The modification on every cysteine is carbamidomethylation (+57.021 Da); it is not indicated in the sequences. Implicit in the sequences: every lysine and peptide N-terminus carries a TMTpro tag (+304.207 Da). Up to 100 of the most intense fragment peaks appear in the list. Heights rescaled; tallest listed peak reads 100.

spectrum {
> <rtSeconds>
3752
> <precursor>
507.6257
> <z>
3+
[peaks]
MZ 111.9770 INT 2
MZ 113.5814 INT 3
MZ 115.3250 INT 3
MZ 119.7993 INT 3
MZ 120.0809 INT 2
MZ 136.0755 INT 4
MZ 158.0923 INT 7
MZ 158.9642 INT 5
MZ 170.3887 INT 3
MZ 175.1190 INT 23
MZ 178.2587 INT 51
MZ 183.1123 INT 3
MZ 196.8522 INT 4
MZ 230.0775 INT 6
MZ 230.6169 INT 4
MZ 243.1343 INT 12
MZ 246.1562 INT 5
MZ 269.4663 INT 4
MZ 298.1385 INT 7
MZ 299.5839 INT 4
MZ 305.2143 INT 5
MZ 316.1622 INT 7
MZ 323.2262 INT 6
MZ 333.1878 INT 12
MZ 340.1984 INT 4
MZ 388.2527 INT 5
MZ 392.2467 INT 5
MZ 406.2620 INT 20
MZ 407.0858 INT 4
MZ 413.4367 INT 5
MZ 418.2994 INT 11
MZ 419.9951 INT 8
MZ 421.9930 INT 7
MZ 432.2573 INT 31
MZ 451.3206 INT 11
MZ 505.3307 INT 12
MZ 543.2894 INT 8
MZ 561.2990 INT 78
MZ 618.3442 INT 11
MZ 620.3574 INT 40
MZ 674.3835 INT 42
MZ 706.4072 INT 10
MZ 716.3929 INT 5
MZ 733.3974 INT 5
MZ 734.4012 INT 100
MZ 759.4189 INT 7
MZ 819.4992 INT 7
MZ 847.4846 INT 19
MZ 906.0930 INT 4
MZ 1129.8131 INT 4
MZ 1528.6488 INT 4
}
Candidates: {"TVDNLLEVSAR": "99%"}
Modified residues: only the fixed ones
Formula: C59[13C]7H114N16[15N]2O22
Calculated monoisotopic mass: 1519.8531 Da
Share of listed intensity explained: 68%
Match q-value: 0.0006
Organism: Mus musculus
Residues the ladder does not order: none
Peak assignments: y(1)-NH3 (158.0923), y(1) (175.1190), int. DN (230.0775), int. LE (243.1343), y(2) (246.1562), tag ion (305.2143), y(3)-NH3 (316.1622), y(3) (333.1878), b(1) (406.2620), y(4) (432.2573), b(2) (505.3307), y(5)-H2O (543.2894), y(5) (561.2990), b(3) (620.3574), y(6) (674.3835), a(4) (706.4072), b(4)-H2O (716.3929), b(4) (734.4012), b(5) (847.4846)

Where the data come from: The sample originates from Mus musculus. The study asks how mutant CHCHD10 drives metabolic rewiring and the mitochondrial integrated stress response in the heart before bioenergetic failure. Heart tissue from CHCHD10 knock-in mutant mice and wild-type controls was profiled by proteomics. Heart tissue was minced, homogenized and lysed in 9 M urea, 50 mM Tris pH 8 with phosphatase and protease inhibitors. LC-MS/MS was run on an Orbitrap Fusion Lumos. Recorded for this sample: material: heart. Proteins were digested with trypsin. Fragment spectra were generated by HCD and measured on Orbitrap Fusion Lumos.